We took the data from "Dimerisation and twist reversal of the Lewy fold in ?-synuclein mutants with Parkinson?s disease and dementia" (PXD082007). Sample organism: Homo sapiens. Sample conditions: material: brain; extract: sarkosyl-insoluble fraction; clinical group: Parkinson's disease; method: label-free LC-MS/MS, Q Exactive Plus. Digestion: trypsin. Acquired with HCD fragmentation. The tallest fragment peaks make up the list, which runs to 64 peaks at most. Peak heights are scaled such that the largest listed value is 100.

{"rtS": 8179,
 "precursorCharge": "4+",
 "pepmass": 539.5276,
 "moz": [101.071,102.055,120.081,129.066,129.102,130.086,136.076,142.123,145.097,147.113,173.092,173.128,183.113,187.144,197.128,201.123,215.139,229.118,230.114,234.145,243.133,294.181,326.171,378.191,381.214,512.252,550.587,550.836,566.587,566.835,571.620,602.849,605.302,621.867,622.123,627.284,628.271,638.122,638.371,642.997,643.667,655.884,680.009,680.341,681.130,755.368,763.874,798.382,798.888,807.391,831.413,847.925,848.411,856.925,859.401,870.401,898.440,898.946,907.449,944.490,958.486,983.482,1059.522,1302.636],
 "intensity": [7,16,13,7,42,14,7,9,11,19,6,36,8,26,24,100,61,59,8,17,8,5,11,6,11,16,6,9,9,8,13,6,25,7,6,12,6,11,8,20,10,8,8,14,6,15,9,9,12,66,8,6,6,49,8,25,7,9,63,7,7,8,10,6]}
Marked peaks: 102.055 is Imm-E, 120.081 is Imm-F, 129.102 is y1-H2O, 130.086 is y1-NH3, 147.113 is y1, 187.144 is int IT-CO, 197.128 is int IT-H2O, 201.123 is a2, 215.139 is int IT, 229.118 is b2, 234.145 is y2, 243.133 is int EI, 378.191 is y6^2, 381.214 is y3, 512.252 is y4, 571.620 is y14^3, 605.302 is y15^3, 627.284 is y5, 642.997 is y16^3, 755.368 is y6, 763.874 is y12^2, 798.382 is y13-H2O^2, 798.888 is y13-H2O^2 M+1, 807.391 is y13^2, 847.925 is y14-H2O^2, 848.411 is y14-NH3^2, 856.925 is y14^2, 870.401 is y7, 898.440 is y15-H2O^2, 898.946 is y15-H2O^2 M+1, 907.449 is y15^2, 983.482 is y8, 1059.522 is b9
Proposed peptide: VEITVSC[Carbamidomethyl]RNLLDKDMFSK 0.99
Mods: carbamidomethylation on C7
Chemical formula: C92H155N25O30S2
Calculated mass: 2154.0813 Da
Bond coverage: 14 of 17
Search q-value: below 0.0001
Organism: Homo sapiens
Order not shown by the fragments: V1-E2, C7-N9